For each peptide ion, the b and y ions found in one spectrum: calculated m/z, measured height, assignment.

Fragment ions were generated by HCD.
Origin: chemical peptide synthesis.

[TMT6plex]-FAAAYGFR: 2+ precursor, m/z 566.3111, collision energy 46
175.119	77	y1+
322.187	6	y2+
377.239	40	b1+
379.209	11	y3+
448.276	61	b2+
519.313	100	b3+
542.272	8	y4+
590.350	72	b4+
613.309	7	y5+
684.346	7	y6+
753.413	11	b5+
755.383	15	y7+
810.435	7	b6+

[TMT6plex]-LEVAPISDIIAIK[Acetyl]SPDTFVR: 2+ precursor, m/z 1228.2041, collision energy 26
175.119	10	y1+
343.254	16	b1+
421.256	2	y3+
472.297	29	b2+
522.303	35	y4+
571.365	45	b3+
642.402	100	b4+
734.383	18	y6+
739.455	2	b5+
821.415	25	y7+
852.539	10	b6+
939.571	5	b7+
991.521	22	y8+
1054.598	26	b8+
1104.605	8	y9+
1167.682	7	b9+
1175.642	15	y10+
1280.766	14	b10+
1288.726	7	y11+
1351.803	8	b11+
1401.810	14	y12+
1464.887	12	b12+
1516.837	2	y13+
1603.869	4	y14+
1634.993	6	b13+
1885.043	5	y17+

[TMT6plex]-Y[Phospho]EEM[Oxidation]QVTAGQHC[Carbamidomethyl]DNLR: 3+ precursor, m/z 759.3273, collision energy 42
175.119	39	y1+
288.203	9	y2+
402.246	62	y3+
407.685	27	y6++
473.200	34	b1+
500.225	6	y8++
517.273	17	y4+
535.743	4	y9++
602.242	40	b2+
677.304	37	y5+
731.285	100	b3+
878.320	20	b4+
999.443	17	y8+
1006.379	7	b5+
1070.480	12	y9+
1105.447	1	b6+
1171.527	16	y10+
1270.596	3	y11+

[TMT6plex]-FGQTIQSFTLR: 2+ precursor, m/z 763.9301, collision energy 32
175.119	90	y1+
288.203	10	y2+
377.239	65	b1+
389.251	10	y3+
434.260	20	b2+
536.319	10	y4+
562.319	35	b3+
623.351	15	y5+
663.366	50	b4+
751.410	25	y6+
776.450	50	b5+
864.494	25	y7+
904.509	45	b6+
965.541	35	y8+
991.541	35	b7+
1093.600	20	y9+
1138.609	25	b8+
1150.621	100	y10+
1239.657	25	b9+
1352.741	30	b10+

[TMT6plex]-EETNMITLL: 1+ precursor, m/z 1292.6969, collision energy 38
359.213	26	b1+
488.255	35	b2+
589.303	27	b3+
703.346	100	b4+
834.386	60	b5+
947.471	19	b6+
1048.518	7	b7+

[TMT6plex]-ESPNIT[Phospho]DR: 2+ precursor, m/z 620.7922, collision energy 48
175.119	100	y1+
290.146	11	y2+
359.213	46	b1+
446.245	51	b2+
657.341	32	b4+
770.425	2	b5+

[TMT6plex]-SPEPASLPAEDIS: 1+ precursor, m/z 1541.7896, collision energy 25
317.202	5	b1+
543.298	26	b3+
631.293	13	y6+
711.387	16	b5+
744.377	3	y7+
798.419	21	b6+
911.504	100	b7+
999.499	16	y10+
1008.556	2	b8+
1079.593	7	b9+
1208.636	12	b10+
1225.595	24	y12+
1323.663	26	b11+
1436.747	15	b12+